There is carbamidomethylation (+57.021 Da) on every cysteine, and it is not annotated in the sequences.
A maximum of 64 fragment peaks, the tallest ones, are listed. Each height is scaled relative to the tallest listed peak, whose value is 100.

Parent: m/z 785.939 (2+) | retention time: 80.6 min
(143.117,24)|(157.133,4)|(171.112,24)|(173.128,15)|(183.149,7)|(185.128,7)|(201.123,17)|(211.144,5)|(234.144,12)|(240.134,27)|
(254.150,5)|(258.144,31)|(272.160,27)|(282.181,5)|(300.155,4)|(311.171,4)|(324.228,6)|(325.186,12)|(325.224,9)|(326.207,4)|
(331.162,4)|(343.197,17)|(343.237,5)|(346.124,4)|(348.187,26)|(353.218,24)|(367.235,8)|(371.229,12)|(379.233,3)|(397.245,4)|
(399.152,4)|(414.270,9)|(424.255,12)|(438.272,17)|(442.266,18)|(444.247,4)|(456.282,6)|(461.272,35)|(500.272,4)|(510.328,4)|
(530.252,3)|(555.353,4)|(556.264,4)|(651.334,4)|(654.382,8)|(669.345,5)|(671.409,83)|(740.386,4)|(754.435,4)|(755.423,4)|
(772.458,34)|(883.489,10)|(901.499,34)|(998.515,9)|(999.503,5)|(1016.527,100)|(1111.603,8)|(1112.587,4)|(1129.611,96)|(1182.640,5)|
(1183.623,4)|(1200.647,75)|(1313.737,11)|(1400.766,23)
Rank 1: AVSLALDETPILNSK
How sure: 99%
Mods: none
Calculated monoisotopic mass: 1569.8614 Da
Source protein: Dihydrolipoamide acetyltransferase component of pyruvate dehydrogenase complex (TGME49_319920, A0A125YJJ9)
Protein positions: 493-507
Protein's organism: Toxoplasma gondii
Precursor neutral mass: 1569.863 Da
Order not shown by the fragments: A1-V2, P10-I11, S14-K15
Peak labels: {"a2+": 143.12, "internal LA-CO": 157.13, "b2+": 171.11, "internal SL-CO": 173.13, "internal PI-CO": 183.15, "internal LA": 185.13, "internal SL": 201.12, "internal PI": 211.14, "y2+": 234.14, "b3-H2O+": 240.13, "internal SLA-H2O": 254.15, "b3+": 258.14, "internal SLA": 272.16, "internal ALD": 300.16, "internal PIL": 324.23, "y3-NH3+": 331.16, "a4+": 343.24, "internal DET": 346.12, "y3+": 348.19, "b4-H2O+": 353.22, "b4+": 371.23, "a5+": 414.27, "b5-H2O+": 424.26, "internal PILN": 438.27, "b5+": 442.27, "y4-NH3+": 444.25, "y4+": 461.27, "b6+": 555.35, "y6-NH3+": 654.38, "y6+": 671.41, "y7+": 772.46, "y8-H2O+": 883.49, "y8+": 901.50, "y9-H2O+": 998.52, "y9-NH3+": 999.50, "y9+": 1016.53, "y10-H2O+": 1111.60, "y10-NH3+": 1112.59, "y10+": 1129.61, "y11-H2O+": 1182.64, "y11-NH3+": 1183.62, "y11+": 1200.65, "y12+": 1313.74, "y13+": 1400.77}

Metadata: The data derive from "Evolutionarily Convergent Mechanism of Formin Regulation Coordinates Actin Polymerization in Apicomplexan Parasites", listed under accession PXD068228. Organism: Toxoplasma gondii ME49. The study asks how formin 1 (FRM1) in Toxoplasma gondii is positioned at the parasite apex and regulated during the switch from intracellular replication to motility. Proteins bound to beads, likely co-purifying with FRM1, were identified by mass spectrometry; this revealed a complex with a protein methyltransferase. The sample: strain: ME49; extract: in-gel tryptic digest. Protease for the digest: trypsin. The spectra were recorded on Orbitrap Eclipse.